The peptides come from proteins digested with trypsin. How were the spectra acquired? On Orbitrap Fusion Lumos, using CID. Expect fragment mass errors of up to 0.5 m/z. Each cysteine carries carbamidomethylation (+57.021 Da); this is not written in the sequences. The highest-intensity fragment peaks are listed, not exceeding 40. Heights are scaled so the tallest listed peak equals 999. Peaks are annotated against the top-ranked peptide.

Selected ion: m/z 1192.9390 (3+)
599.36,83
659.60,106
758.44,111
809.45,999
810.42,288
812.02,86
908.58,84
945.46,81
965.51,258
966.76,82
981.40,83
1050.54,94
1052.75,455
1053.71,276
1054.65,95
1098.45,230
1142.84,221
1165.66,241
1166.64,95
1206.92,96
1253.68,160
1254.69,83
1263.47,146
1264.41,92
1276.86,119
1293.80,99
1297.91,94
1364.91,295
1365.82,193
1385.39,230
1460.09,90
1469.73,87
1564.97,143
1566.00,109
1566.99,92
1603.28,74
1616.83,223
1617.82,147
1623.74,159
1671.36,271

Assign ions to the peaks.
599.36 = y4 | 809.45 = y6 +PI | 908.58 = y7 +V | 965.51 = y8 +G | 1052.75 = y9 +S | 1165.66 = y10 +I | 1293.80 = y11 +Q | 1364.91 = y12 +A | 1564.97 = y14 +SI | 981.40 = y17(2+) +PLW | 1460.09 = y26(2+) | 659.60 = b6 | 758.44 = b7 +V | 1253.68 = b12 | 1469.73 = b14 +SE | 1616.83 = b15 +F | 1050.54 = b19(2+) | 1142.84 = b21(2+) +IA | 1206.92 = b22(2+) +Q | 1263.47 = b23(2+) +I | 1297.91 = b24-H2O(2+) | 810.42 = y6 13C | 1053.71 = y9 13C | 1166.64 = y10 13C | 1254.69 = b12 13C | 1365.82 = y12 13C | 1566.00 = y14 13C | 1617.82 = b15 13C

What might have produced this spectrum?
HVHATIVGEHGDSEFPLWSIAQISGVPIHEWK
Probability: 0.99

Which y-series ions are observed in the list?
y4, y6, y7, y8, y9, y10, y11, y12, y14, y17 and y26.

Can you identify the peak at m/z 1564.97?
The identity of the m/z 1564.97 peak is y14: the last 14 residues (SIAQISGVPIHEWK), charge 1+.

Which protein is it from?
L-lactate dehydrogenase (ldh, U1FA75), residues 171 to 202.

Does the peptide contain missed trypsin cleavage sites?
No site was missed.